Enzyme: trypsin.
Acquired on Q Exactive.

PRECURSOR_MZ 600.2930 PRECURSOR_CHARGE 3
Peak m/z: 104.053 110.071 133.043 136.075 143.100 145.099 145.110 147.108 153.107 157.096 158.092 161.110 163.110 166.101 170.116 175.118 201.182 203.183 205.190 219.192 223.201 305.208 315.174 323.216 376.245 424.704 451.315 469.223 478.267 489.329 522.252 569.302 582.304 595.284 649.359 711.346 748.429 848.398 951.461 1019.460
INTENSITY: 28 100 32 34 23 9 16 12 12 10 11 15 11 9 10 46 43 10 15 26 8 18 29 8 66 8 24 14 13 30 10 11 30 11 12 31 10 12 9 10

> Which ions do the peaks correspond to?
175.118: y1 +R
469.223: y3 +YM
582.304: y4 +L
711.346: y5 +E
848.398: y6 +H
424.704: y6 2+
1019.460: y8 +GN
376.245: b1 +[iTRAQ8plex]-A
489.329: b2 +L
649.359: b3 +C[Carbamidomethyl]
951.461: b6 +MGN
158.092: y1-NH3
104.053: imm M
110.071: imm H
133.043: imm C(cam)
136.075: imm Y
305.208: whole tag

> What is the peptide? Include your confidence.
[iTRAQ8plex]-ALC[Carbamidomethyl]MGNHELYMR
Conf.: firm, 99%

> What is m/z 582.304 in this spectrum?
Assignment for m/z 582.304: y4, i.e. the last 4 residues (LYMR), charge 1+.